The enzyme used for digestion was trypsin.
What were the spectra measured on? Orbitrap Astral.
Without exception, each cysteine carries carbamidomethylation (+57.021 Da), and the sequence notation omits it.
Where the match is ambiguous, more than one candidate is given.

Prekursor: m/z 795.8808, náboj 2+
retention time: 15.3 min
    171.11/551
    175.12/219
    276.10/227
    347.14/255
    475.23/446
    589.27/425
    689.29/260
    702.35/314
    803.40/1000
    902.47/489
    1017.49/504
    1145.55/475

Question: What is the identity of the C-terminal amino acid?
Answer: R, that is, arginine.

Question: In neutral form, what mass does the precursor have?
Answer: 1589.747 Da; that is (m/z − 1.00728) times 2.

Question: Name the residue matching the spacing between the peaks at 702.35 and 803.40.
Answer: Spacing 101.05 -> threonine (T), residue mass 101.05.

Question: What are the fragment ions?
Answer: b2 (171.11), y1 (175.12), M(ox)Q internal (276.10), AAGM(ox) internal (347.14), y4 (475.23), y5 (589.27), b7 (689.29), y6 (702.35), y7 (803.40), y8 (902.47), y9 (1017.49), y10 (1145.55)

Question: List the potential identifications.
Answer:
  VAAGM(ox)QDVTLNGQDR, almost certain

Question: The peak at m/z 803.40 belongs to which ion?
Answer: The ion y7 gives the peak at m/z 803.40; it corresponds to the last 7 residues (TLNGQDR), charge 1+.

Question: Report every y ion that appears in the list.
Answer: y1, y4, y5, y6, y7, y8, y9 and y10.

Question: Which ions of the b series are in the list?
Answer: b2 and b7.

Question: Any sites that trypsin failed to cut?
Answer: None present.